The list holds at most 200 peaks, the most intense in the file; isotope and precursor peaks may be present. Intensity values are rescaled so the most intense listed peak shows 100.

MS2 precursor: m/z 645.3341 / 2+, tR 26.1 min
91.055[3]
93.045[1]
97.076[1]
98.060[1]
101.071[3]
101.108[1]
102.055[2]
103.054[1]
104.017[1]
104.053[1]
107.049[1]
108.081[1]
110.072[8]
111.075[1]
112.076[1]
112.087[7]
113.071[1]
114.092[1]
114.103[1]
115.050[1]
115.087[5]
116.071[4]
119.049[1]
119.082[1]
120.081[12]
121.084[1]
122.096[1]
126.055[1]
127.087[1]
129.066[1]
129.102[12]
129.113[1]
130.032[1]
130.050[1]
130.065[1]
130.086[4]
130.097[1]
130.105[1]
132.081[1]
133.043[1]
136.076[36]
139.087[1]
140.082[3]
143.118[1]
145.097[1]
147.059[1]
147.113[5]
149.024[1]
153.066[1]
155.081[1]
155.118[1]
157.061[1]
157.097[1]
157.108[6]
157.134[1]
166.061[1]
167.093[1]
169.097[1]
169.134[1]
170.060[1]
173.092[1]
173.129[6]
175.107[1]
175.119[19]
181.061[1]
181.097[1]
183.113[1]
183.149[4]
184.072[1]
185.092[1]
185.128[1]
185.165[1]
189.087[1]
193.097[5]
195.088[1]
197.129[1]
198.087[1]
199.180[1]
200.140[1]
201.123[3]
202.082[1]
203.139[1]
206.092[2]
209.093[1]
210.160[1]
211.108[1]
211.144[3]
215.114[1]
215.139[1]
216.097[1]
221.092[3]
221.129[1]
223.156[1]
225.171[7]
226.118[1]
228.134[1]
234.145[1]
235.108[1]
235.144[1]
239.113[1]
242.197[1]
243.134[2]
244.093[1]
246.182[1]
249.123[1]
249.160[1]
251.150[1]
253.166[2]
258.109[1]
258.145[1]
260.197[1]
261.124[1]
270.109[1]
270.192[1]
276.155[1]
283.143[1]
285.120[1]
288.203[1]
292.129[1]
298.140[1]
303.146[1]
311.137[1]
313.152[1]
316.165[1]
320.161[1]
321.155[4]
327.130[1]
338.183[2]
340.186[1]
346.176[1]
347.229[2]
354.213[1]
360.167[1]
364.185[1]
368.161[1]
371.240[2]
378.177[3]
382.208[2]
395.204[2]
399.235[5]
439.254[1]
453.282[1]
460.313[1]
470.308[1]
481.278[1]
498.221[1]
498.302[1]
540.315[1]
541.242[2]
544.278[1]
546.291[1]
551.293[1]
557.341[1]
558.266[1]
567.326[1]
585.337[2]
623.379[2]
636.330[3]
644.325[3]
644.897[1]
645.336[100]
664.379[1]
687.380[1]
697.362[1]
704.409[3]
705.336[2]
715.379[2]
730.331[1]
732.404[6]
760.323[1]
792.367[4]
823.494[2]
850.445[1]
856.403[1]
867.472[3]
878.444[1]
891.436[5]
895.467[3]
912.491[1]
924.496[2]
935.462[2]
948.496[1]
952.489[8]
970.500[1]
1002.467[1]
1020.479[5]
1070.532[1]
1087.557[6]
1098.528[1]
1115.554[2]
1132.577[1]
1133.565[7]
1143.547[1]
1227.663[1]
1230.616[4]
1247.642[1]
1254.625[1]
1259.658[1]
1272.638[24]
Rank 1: RLEVSFYGYR [0.99]
Chemical formula: C60H88N16O16
Calculated mass: 1288.6564 Da
Precursor error: -2.1 ppm
Explained intensity: 61%
From protein: Exoribonuclease, putative (PF3D7_1337300, A0A5K1K8K9)
Precursor neutral mass: 1288.654 Da
Order not fixed by the main ion series: none
Assigned peaks: 175.119 is y1 +R; 338.183 is y2 +Y; 395.204 is y3 +G; 558.266 is y4 +Y; 705.336 is y5 +F; 792.367 is y6 +S; 891.436 is y7 +V; 1020.479 is y8 +E; 1133.565 is y9 +L; 270.192 is b2 +RL; 399.235 is b3 +E; 498.302 is b4 +V; 585.337 is b5 +S; 732.404 is b6 +F; 895.467 is b7 +Y; 952.489 is b8 +G; 1115.554 is b9 +Y; 157.108 is y1-H2O; 321.155 is y2-NH3; 378.177 is y3-NH3; 541.242 is y4-NH3; 1002.467 is y8-H2O; 253.166 is b2-NH3; 382.208 is b3-NH3; 481.278 is b4-NH3; 567.326 is b5-H2O; 715.379 is b6-NH3; 878.444 is b7-NH3; 935.462 is b8-NH3; 1098.528 is b9-NH3; 129.113 is a1; 242.197 is a2; 371.240 is a3; 470.308 is a4; 557.341 is a5; 704.409 is a6; 867.472 is a7; 924.496 is a8; 1087.557 is a9; 636.330 is precursor-H2O²⁺; 645.336 is precursor²⁺; 193.097 is int(YG-CO); 215.139 is int(LE-CO); 221.092 is int(YG); 235.108 is int(SF); 243.134 is int(LE); 283.143 is int(FY-CO); 311.137 is int(FY); 368.161 is int(FYG); 102.055 is imm. E; 112.087 is imm. R-NH3; 120.081 is imm. F; 136.076 is imm. Y; 121.084 is imm. F iso1

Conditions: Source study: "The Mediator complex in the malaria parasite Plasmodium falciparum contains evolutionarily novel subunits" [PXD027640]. Taxonomy: Plasmodium falciparum 3D7. The study asks whether Plasmodium falciparum has a Mediator complex. It identifies interaction partners of the conserved Mediator subunit PfMed31 by co-immunoprecipitation of HA-tagged PfMed31 from parasites, followed by mass spectrometry. Only one pull-down run is deposited. Recorded for this sample: strain: 3D7; genotype: PfMed31 HA-tagged; treatment: bait: PfMed31-HA. Cleaved with trypsin. Data were collected on Q Exactive.